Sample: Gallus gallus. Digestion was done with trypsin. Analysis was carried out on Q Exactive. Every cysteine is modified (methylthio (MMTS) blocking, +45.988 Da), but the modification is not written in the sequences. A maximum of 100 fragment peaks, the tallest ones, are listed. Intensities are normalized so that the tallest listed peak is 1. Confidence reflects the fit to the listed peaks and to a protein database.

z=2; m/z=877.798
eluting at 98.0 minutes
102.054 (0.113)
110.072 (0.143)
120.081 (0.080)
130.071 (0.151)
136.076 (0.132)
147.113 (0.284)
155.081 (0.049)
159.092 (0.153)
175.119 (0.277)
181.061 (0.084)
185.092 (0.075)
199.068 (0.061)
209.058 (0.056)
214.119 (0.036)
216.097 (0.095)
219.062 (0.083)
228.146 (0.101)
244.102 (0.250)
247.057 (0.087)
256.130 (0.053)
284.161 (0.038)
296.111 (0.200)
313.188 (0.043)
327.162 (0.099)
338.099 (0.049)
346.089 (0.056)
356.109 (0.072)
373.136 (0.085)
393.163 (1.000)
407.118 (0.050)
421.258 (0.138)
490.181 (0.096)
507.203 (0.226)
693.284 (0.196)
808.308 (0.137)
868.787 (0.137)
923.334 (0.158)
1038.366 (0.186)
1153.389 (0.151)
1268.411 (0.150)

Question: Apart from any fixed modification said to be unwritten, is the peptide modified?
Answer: No.

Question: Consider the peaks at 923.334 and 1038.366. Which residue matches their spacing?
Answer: The difference is 115.032, which corresponds to aspartate (D), residue mass 115.027.

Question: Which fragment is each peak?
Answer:
mz,ion
147.113,y1
296.111,y2
393.163,y3
507.203,y4
693.284,y5
808.308,y6
923.334,y7
1038.366,y8
1153.389,y9
1268.411,y10
373.136,b3
490.181,y4-NH3
356.109,b3-NH3
216.097,a2
868.787,precursor-H2O^2+
219.062,internal-PC-CO
247.057,internal-PC
346.089,internal-DDD
102.054,imm E
159.092,imm W

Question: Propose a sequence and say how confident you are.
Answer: QDENDDDDDWNPCK, probability 0.99

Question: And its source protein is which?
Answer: Karyopherin subunit beta 1 (KPNB1, A0A8V0ZPQ5), residues 333 to 346.